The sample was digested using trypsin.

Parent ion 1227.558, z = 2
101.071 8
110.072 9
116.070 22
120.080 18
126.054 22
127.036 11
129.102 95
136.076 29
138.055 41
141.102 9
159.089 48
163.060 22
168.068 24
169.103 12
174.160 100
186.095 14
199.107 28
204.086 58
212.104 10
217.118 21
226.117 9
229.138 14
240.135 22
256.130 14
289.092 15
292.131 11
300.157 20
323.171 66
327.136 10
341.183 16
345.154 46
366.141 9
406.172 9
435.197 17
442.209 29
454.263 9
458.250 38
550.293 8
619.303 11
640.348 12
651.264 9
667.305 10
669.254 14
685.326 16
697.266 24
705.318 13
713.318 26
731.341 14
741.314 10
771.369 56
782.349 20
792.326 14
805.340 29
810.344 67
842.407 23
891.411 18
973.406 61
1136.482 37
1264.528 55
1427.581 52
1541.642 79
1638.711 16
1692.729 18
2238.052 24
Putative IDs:
1. EEDWHLYYQYNPAATIWGTP 99%
PTMs: none
Chemical formula: C116H152N26O34
Calculated mass: 2453.0964 Da
Explained intensity: 42%
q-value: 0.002
Precursor neutral mass: 2453.101 Da
Peak assignments: 116.070: y1 | 217.118: y2 | 697.266: b5 | 810.344: b6 | 973.406: b7 | 1136.482: b8 | 1264.528: b9 | 1427.581: b10 | 1541.642: b11 | 1638.711: b12 | 199.107: y2-H2O | 256.130: y3-H2O | 442.209: y4-H2O | 792.326: b6-H2O | 1692.729: b13-NH3 | 782.349: a6 | 240.135: int PAA | 341.183: int PAAT | 345.154: int WGT | 406.172: int QYN | 640.348: int PAATIW | 101.071: Q immonium | 110.072: H immonium | 136.076: Y immonium